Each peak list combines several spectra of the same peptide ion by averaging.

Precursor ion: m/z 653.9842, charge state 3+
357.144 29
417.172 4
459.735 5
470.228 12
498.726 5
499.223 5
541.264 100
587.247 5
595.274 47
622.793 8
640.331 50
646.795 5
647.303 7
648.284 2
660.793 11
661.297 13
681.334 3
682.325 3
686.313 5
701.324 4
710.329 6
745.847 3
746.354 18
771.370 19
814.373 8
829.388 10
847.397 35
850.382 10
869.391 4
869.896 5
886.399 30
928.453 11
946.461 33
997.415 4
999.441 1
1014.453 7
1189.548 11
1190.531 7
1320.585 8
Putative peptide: LFGSHGFTVQDMVALSGGH 99%
Modifications: none
Elemental formula: C87H130N24O26S
Explained intensity: 87%
Marked peaks:
541.264  y6
640.331  y7
595.274  b11^2
847.397  b8
946.461  b9
886.399  y9
357.144  y4
771.370  y8
746.354  b7
661.297  b12^2+i
470.228  y5
928.453  b9-H2O
660.793  b12^2
1189.548  b11
829.388  b8-H2O
850.382  y17^2
1320.585  b12
1014.453  y10
710.329  b13^2
499.223  y10-H2O^2+i
498.726  y10-H2O^2
417.172  internal DMVA
701.324  b13-H2O^2
745.847  b14^2

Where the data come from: The origin of the sample is Zea mays. Fragmentation used: CID.